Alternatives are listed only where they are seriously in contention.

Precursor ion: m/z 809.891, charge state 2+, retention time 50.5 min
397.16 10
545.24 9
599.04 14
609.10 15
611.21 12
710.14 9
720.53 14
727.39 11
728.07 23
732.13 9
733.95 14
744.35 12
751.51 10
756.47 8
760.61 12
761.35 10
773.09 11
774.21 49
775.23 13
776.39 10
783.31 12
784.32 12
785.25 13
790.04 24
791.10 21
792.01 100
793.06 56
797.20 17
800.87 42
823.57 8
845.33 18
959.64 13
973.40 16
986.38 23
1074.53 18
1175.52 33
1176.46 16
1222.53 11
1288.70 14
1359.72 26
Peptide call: MQALTTQAYDVYSK
ID confidence: confident, 99%
Theoretical neutral mass: 1617.7709 Da | Matched intensity: 39% | Bonds covered: 9 of 13 | Order taken from the database: Q7-A8, D10-V11, Y12-K14
Matched peaks:
mz,ion
397.16,y3
611.21,y5
774.21,y6
973.40,y8
1074.53,y9
1175.52,y10
1288.70,y11
1359.72,y12
744.35,y13^2+
545.24,b5
1222.53,b11
845.33,y7 or b8
800.87,prec-18^2+
775.23,y6 13C
1176.46,y10 13C

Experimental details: The peptides come from proteins digested with trypsin. Fragmented by CID. MS2 resolution: low (0.5 m/z tolerance).